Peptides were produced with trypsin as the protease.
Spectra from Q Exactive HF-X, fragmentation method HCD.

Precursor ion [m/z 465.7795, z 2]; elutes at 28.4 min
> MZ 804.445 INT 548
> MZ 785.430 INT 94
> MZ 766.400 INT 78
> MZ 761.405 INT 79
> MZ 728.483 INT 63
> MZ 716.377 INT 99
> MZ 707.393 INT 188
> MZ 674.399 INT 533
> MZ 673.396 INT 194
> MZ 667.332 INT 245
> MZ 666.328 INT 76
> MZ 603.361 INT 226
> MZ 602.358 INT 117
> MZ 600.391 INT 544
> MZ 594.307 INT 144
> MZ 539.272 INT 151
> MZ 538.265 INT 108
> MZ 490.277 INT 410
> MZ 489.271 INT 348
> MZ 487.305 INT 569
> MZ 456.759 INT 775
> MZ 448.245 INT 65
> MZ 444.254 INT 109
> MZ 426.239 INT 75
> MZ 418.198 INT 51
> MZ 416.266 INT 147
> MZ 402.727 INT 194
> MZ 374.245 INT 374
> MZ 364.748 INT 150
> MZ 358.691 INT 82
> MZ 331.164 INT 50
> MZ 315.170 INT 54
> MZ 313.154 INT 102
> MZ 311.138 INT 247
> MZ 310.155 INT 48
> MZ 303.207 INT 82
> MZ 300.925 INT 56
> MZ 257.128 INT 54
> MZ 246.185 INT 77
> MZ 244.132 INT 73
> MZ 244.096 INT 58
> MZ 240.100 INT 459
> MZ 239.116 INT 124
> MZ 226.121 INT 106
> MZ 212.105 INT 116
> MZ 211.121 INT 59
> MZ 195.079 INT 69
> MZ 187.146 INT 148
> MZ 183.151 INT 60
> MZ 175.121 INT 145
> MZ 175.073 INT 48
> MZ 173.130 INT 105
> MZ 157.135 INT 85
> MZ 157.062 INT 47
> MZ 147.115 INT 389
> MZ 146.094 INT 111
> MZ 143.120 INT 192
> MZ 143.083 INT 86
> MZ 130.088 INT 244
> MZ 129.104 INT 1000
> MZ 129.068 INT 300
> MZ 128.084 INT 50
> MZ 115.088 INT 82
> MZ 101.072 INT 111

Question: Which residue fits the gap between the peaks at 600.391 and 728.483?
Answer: A gap of 128.092 fits lysine (K), residue mass 128.095.

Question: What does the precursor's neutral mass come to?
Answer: 929.544 Da; that is (m/z − 1.00728) times 2.

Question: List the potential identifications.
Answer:
1) SDKLALQR (99%)

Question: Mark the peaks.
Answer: y1 175.121, y3 416.266, y4 487.305, y5 600.391, y6 728.483, y6^2+ 364.748, b3 331.164, b4 444.254, b3-18 313.154, b4-18 426.239, a2 175.073, immonium Q 101.072
Looks chimeric with: QQAIDAGVK [z=2] - y1 147.115, y2 246.185, b2 257.128, y3 303.207, y4 374.245, y5 489.271, y6 602.358, y7 673.396